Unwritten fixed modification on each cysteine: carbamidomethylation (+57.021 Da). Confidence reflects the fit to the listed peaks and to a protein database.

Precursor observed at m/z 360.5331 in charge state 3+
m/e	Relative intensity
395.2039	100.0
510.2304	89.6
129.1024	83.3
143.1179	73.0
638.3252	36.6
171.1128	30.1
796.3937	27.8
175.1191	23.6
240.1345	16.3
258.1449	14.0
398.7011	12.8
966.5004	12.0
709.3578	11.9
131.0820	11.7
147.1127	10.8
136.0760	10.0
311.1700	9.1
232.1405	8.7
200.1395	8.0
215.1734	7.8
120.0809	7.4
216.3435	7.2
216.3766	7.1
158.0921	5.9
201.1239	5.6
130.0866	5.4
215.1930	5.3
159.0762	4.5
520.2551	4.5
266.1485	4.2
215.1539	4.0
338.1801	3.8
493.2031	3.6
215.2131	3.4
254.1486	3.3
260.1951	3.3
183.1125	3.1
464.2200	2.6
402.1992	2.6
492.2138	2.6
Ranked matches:
1) LGLSAKN[+0.9840]YGR 99%
Formula: C47H78N14O15; Calculated monoisotopic mass: 1078.5771 Da; Precursor mass error: +0.3 ppm; Bond coverage: 9 of 9; Measured neutral mass: 1078.577 Da
Fragment annotation:
SA-CO internal 131.08
immonium Y 136.08
a2 143.12
y1-NH3 158.09
SA internal 159.08
b2 171.11
y1 175.12
LS-H2O internal 183.11
AK internal 200.14
LS internal 201.12
y2 232.14
GLS-H2O internal 240.13
GLS internal 258.14
y3 395.20
y7²⁺ 398.70
SAKN[+0.9840] internal 402.20
y4-NH3 493.20
y4 510.23
y5 638.33
y6 709.36
y7 796.39
y9 966.50

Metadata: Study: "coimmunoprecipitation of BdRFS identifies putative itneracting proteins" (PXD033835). The sample was obtained from Brachypodium distachyon. Conditions of this sample: material: leaf; health: healthy; extract: co-immunoprecipitation eluate, in-gel trypsin digest. The proteins underwent trypsin digestion. What were the spectra measured on? Q Exactive HF. Peaks come from MaxQuant's processed lists, in which most multiply charged fragments are given as 1+.